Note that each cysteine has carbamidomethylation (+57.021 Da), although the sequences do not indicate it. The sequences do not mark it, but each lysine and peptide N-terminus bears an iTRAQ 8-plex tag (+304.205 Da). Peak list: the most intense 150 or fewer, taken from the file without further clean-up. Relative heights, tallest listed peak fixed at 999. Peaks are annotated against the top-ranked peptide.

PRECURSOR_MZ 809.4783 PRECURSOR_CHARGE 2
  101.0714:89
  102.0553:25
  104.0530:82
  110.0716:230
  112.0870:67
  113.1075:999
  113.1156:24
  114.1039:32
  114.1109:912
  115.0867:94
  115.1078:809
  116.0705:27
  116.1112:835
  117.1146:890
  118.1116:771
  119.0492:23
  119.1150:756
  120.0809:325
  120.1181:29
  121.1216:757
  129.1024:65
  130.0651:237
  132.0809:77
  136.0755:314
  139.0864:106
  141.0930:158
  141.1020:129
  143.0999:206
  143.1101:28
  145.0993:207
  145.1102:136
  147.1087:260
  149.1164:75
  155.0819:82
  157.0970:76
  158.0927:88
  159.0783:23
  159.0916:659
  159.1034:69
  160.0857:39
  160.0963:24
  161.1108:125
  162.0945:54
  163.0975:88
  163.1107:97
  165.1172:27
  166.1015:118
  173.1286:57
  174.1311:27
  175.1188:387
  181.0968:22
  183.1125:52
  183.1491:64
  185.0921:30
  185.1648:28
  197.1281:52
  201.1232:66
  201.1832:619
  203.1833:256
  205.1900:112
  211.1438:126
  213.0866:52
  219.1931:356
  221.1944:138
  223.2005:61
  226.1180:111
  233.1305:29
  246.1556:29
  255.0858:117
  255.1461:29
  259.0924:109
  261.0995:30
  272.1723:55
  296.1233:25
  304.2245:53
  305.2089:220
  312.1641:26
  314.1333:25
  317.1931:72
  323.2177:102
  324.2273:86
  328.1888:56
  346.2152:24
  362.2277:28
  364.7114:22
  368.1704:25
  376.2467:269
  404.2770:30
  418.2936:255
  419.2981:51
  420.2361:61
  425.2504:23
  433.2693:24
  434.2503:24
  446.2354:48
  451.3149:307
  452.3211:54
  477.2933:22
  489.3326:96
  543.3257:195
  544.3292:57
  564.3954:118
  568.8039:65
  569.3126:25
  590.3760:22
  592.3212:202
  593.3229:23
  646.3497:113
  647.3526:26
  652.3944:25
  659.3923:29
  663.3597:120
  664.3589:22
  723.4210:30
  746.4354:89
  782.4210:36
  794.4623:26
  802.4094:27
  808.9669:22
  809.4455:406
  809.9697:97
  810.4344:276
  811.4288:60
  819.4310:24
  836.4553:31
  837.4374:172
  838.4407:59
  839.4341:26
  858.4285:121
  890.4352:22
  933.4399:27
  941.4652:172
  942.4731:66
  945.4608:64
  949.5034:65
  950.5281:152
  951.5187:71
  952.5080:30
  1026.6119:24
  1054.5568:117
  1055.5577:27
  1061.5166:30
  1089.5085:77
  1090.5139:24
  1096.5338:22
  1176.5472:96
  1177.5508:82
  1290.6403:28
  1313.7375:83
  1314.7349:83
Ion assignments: 451.3149 = y1 +K; 564.3954 = y2 +L; 1026.6119 = y6; 376.2467 = b1 +A; 477.2933 = b2 +T; 592.3212 = b3 +D; 663.3597 = b4 +A; 941.4652 = b6 +FM; 1054.5568 = b7 +I; 104.0530 = immonium M; 305.2089 = intact tag; 113.1075 = reporter ion; 113.1156 = reporter ion; 114.1039 = reporter ion; 114.1109 = reporter ion; 115.1078 = reporter ion; 116.1112 = reporter ion; 117.1146 = reporter ion; 118.1116 = reporter ion; 119.1150 = reporter ion; 120.1181 = reporter ion; 121.1216 = reporter ion; 452.3211 = y1+i; 593.3229 = b3+i; 664.3589 = b4+i; 942.4731 = b6+i; 1055.5577 = b7+i
Top hit: ATDAFMILK (probable, 90%)
Molecular formula: C60[13C]14H124N16[15N]2O19S
Calculated monoisotopic mass: 1616.9421 Da
Intensity explained: 43%
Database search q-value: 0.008
Precursor neutral mass: 1616.942 Da

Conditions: The biological source of the sample is Prorocentrum donghaiense. Sample details: material: cells; medium: K medium in filtered seawater (30 psu); itraq mix: 19, 22, 25 and 28 °C, two biological replicates each. Cleaved with trypsin. Measured on Q Exactive (HCD).